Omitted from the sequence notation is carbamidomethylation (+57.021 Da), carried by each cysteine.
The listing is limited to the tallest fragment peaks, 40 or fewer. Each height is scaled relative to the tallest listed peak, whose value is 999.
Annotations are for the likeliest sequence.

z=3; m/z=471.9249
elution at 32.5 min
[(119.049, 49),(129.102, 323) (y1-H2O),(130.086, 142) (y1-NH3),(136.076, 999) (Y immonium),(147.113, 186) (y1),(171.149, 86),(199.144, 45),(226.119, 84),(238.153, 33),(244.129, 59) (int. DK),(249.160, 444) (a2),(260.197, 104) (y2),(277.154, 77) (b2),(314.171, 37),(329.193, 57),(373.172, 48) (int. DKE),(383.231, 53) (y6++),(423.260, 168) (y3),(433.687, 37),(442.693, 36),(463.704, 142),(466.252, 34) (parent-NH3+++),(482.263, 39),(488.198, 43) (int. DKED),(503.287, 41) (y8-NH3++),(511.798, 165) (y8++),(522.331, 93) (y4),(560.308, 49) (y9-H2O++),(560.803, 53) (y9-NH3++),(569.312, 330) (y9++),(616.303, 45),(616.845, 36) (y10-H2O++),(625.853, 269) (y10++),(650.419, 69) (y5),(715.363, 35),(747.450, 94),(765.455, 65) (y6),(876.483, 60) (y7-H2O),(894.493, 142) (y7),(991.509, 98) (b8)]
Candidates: {"YLDKEDKVYLK": "99%"}
Chemical formula: C66H104N14O20
Explained intensity: 84%
Bond coverage: 10 of 10
Protein: Cerebellin-4 (CBLN4, Q9NTU7)
Order not fixed by the main ion series: none

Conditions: Biological source: Homo sapiens. The fragments were produced by HCD.